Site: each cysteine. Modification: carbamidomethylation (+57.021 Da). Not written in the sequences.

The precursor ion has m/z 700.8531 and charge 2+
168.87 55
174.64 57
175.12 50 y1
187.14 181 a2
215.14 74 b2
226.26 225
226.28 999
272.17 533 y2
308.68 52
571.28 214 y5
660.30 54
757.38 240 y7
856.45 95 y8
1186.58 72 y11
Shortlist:
- TLDSQVSVPSDPR, probability 99%
Modifications: none; Formula: C58H97N17O23; Calculated mass: 1399.6943 Da; Share of listed intensity explained: 50%; Backbone bonds with an ion: 6 of 12; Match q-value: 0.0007

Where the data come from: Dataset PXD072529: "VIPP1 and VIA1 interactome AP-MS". The study covers Synechocystis sp. PCC 6803 and Chlamydomonas reinhardtii. The sample: extract: co-immunoprecipitation eluate, in-gel trypsin digest. Proteolysis was carried out with trypsin. These are HCD spectra.